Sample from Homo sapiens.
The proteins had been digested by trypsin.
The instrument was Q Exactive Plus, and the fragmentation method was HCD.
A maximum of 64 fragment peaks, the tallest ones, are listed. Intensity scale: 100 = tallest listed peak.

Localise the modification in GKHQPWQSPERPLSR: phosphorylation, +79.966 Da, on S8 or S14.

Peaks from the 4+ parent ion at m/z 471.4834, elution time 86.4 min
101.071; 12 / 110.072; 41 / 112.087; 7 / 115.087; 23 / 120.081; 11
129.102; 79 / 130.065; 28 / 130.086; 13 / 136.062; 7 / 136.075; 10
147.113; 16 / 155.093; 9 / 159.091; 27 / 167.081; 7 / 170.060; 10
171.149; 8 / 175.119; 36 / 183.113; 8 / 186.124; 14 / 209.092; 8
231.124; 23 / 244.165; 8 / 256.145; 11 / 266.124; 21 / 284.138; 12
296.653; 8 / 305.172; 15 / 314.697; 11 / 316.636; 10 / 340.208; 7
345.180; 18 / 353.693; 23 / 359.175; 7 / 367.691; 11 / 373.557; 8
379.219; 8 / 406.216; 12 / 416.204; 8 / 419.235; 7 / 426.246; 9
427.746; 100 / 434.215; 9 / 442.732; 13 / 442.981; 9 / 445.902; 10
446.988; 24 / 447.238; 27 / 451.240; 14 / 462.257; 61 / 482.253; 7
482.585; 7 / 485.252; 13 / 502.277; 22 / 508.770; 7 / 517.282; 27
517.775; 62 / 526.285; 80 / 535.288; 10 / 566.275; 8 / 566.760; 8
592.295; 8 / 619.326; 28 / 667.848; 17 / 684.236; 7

y5++ at 314.697, y6++ at 379.219 and y7++ at 427.746: consistent with S8, not with S14. Localized to S8: GKHQPWQS(+79.97)PERPLSR.

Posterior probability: 0.99
Fragment matches: 175.119 is y1+, 314.697 is y5++, 379.219 is y6++, 427.746 is y7++, 186.124 is b2+, 451.240 is b4+, 367.691 is b6++, 419.235 is y7-NH3++, 462.257 is y8-H3PO4++, 526.285 is y9-H3PO4++, 566.760 is y9-NH3++, 619.326 is y10-H3PO4++, 667.848 is y11-H3PO4++, 305.172 is b3-H2O+, 434.215 is b4-NH3+, 359.175 is b6-NH3++, 446.988 is prec-H3PO4++++, 256.145 is internal PW-CO, 266.124 is internal HQ, 284.138 is internal PW, 101.071 is Q immonium, 110.072 is H immonium, 112.087 is R-NH3 immonium, 159.091 is W immonium, 447.238 is prec-H3PO4++++ 13C